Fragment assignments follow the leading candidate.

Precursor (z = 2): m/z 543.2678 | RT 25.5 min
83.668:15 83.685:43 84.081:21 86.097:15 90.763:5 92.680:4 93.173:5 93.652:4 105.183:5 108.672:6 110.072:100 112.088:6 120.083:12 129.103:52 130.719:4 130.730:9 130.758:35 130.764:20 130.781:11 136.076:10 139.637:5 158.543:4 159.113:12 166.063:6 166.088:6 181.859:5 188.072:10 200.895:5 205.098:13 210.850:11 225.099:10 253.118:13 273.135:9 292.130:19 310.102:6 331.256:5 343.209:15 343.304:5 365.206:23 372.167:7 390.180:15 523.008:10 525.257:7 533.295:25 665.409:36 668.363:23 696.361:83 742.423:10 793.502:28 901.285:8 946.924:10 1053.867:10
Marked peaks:
166.088 y1 +F
253.118 y2 +S
390.180 y3 +H
365.206 b3 +RAH
533.295 b5 +PA
696.361 b6 +Y
372.167 y3-H2O
668.363 a6
110.072 imm. H
112.088 imm. R-NH3
120.083 imm. F
136.076 imm. Y
Interpretation: RAHPAYHSF, 0.99
Mods: none
Error: +0.7 ppm
Matched intensity: 39%
Cleavages seen: 5 of 8
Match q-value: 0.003
Protein: Conserved oligomeric Golgi complex subunit 2 (COG2, Q14746)
Location: 368-376
Order not shown by the fragments: R1-H3, P4-A5

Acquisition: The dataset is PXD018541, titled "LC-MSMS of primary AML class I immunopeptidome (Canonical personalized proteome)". Species of origin: Homo sapiens. About 98 million thawed leukemic blasts were snap-frozen. MHC class I peptides were immunopurified and analysed by label-free LC-MS/MS on a Q Exactive HF, mostly in two technical replicates per sample. The sample: material: leukemic blasts; clinical group: acute myeloid leukemia; extract: MHC class I peptides. These are peptides measured without any protease digest. The data come from Q Exactive HF.